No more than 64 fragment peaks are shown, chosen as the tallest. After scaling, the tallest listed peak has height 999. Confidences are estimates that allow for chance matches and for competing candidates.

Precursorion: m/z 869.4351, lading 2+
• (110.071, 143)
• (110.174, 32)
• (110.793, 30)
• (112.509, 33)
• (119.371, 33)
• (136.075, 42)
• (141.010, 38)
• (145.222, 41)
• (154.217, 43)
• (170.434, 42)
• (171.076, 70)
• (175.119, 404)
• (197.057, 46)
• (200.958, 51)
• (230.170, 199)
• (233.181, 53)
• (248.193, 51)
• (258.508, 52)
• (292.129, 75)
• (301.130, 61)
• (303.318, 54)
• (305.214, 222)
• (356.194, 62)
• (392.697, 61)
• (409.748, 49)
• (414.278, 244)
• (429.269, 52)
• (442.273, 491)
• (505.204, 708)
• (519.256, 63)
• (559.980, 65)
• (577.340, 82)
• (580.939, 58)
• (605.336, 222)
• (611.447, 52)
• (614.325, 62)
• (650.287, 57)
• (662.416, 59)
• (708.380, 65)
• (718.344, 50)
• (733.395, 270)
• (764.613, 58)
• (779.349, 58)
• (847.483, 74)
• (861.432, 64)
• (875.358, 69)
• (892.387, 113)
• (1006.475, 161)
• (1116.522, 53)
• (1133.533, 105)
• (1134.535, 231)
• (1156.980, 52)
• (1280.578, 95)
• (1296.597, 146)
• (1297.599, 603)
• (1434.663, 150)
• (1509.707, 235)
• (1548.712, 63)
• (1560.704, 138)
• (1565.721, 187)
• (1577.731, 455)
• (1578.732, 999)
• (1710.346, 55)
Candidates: {"[TMTpro]-HYQINQQW[Dioxidation]ER": "85%"}
Modifications: a TMTpro tag on the N-terminus and dioxidation on W8
Elemental formula: C70[13C]7H113N21[15N]2O23
Error: +0.1 ppm
Matched intensity: 39%
Bonds covered: 6 of 9
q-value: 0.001
Protein's organism: Mus musculus
Order taken from the database: N5-Q6, Q7-E9
Marked peaks: 110.07 imm H, 136.08 imm Y, 175.12 y1, 305.21 cleaved tag, 356.19 internal-QIN, 414.28 a1, 442.27 b1, 505.20 y3-NH3, 519.26 internal-YQIN, 577.34 a2, 605.34 b2, 650.29 y4, 733.40 b3, 875.36 y6-NH3, 892.39 y6, 1133.53 y8, 1296.60 y9

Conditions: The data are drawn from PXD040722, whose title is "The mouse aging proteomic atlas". The sample is from Mus musculus. The peptides come from proteins digested with trypsin. Analysis was carried out on Orbitrap Fusion Lumos.